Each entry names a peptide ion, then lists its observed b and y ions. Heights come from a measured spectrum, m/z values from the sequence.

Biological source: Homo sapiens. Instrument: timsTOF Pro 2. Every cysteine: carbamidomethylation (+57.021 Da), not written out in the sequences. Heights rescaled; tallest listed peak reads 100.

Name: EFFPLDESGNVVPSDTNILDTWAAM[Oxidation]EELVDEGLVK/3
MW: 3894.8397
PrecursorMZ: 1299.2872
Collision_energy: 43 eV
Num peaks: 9
545.329 49 y5
634.324 53 b5
660.356 43 y6
710.355 21 y13++
759.425 19 y7
872.509 47 y8
967.974 47 y17++
1136.490 100 b10
1331.152 19 y24++

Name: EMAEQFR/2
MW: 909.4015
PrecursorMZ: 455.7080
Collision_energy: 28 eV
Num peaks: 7
261.090 17 b2
322.187 30 y2
332.127 30 b3
450.246 46 y3
579.289 72 y4
650.326 100 y5
781.366 10 y6

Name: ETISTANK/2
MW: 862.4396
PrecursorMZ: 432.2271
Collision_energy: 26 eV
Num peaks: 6
261.156 19 y2
332.193 9 y3
433.241 16 y4
520.273 100 y5
633.357 12 y6
734.404 11 y7

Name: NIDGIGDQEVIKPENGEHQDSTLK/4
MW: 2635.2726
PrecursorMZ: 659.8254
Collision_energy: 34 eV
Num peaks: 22
228.134 31 b2
343.161 32 b3
346.185 26 y6++
400.183 23 b4
414.714 37 y7++
448.277 37 y4
507.746 25 y9++
513.267 19 b5
563.304 21 y5
564.768 37 y10++
570.288 22 b6
629.289 8 y11++
677.815 100 y12++
691.362 33 y6
741.863 68 y13++
798.405 44 y14++
828.421 44 y7
847.939 25 y15++
912.460 18 y16++
976.490 24 y17++
1014.485 17 y9
1062.514 35 y19++

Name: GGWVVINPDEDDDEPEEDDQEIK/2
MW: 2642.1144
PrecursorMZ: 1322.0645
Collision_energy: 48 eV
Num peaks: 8
301.130 23 b3
389.239 94 y3
400.198 100 b4
499.266 75 b5
612.350 79 b6
632.325 27 y5
726.393 100 b7
747.352 98 y6

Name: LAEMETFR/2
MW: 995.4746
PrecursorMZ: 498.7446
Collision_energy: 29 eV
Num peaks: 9
314.171 21 b3
322.187 20 y2
423.235 39 y3
445.212 12 b4
552.278 100 y4
574.254 11 b5
683.318 70 y5
812.361 69 y6
883.398 41 y7

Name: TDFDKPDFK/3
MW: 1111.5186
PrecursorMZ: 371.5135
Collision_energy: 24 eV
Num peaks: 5
294.181 83 y2
409.208 42 y3
506.261 100 y4
634.356 87 y5
749.383 23 y6